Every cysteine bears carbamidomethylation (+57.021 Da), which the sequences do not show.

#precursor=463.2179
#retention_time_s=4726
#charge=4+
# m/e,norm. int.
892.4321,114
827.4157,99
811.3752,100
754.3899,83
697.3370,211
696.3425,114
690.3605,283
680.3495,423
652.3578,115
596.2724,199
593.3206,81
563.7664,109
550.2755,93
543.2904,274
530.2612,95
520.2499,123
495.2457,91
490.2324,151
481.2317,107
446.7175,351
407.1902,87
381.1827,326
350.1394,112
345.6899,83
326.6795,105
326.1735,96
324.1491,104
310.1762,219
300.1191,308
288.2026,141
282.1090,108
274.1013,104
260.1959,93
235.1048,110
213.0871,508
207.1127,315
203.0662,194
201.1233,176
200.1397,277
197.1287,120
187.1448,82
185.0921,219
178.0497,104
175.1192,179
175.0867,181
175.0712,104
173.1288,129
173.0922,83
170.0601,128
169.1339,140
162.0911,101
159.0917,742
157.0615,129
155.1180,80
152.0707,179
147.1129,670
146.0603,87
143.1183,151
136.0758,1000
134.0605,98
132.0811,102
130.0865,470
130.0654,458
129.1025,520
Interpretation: FSDALRHPDSPDW(ox)YK, probability 50%; or FSDALRHPDSP(ox)DWYK, probability 20%
Positional isomers that this scan does not fully resolve.
Peak annotations under the best match: 129.1025 = y1-H2O | 130.0865 = y1-NH3 | 136.0758 = Imm-Y | 147.1129 = y1 | 159.0917 = Imm-W | 207.1127 = a2 | 235.1048 = b2 | 274.1013 = internal-SDA | 282.1090 = internal-PDS-H2O | 300.1191 = internal-PDS | 310.1762 = y2 | 350.1394 = b3 | 520.2499 = b9^2+ | 563.7664 = b10^2+ | 690.3605 = b6 | 811.3752 = y6 | 827.4157 = b7

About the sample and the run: Species in the dataset: Caenorhabditis elegans and Homo sapiens. Digestion enzyme: trypsin. Measured on Q Exactive HF (HCD).